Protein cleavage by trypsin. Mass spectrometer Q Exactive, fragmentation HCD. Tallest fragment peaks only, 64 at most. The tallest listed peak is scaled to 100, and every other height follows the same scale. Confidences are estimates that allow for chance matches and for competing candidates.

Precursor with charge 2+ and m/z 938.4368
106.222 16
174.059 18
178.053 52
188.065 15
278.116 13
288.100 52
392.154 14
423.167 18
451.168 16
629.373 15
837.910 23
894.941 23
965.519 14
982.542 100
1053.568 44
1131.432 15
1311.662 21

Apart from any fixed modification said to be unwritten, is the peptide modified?
Yes, the peptide is modified: acetylation on the N-terminus.

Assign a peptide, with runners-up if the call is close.
[Acetyl]-MNYNEEAPQQQRPTK (99%)

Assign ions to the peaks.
[(982.542, "y_8+"), (288.100, "b_2+"), (1053.568, "y_9+"), (1311.662, "y_11+"), (423.167, "a_3+"), (174.059, "b_1+"), (451.168, "b_3+"), (629.373, "y_5+"), (965.519, "y_8-NH3+"), (392.154, "internal-NYN")]

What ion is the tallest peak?
The peak at m/z 982.542 is y_8+: the last 8 residues (PQQQRPTK), charge 1+.